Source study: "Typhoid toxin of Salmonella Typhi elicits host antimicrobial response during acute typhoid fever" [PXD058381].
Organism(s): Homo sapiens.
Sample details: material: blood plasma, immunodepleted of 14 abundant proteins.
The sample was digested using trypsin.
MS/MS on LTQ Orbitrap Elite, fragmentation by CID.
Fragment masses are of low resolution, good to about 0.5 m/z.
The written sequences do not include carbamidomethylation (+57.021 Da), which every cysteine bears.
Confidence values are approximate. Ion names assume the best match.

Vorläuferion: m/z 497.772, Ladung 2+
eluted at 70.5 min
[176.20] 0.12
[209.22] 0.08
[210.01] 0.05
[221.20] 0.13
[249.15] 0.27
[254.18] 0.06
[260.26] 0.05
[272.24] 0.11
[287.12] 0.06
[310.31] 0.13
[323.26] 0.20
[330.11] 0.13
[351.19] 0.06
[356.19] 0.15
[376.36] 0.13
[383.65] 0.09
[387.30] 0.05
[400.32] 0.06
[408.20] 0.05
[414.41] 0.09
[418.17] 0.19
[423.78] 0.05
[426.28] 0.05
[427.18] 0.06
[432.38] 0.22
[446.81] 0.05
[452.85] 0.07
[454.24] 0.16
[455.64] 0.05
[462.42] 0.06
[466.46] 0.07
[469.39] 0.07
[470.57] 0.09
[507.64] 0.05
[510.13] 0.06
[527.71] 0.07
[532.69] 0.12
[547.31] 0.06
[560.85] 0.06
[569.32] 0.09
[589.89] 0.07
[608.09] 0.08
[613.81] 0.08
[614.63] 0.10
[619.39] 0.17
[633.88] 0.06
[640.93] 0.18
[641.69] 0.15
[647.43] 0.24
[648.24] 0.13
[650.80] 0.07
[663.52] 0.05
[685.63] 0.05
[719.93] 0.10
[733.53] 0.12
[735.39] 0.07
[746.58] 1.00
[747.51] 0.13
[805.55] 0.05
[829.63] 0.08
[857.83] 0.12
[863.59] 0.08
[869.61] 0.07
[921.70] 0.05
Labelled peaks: 376.36: y3, 647.43: y5, 746.58: y6, 249.15: b2, 619.39: b5, 310.31: b5 2+, 863.59: b7, 432.38: b7 2+, 829.63: y7-H2O, 330.11: b3-H2O, 221.20: a2, 648.24: y5 isotope, 747.51: y6 isotope
Peptide matches:
1. FTVDRPFL (near certain, 99%)
Molecular formula: C48H71N11O12
Calculated mass: 993.5284 Da
Share of listed intensity explained: 40%
Backbone bonds with an ion: 4 of 7
Protein: Heparin cofactor 2 (SERPIND1, P05546)
Protein positions: 469-476
Organism: Homo sapiens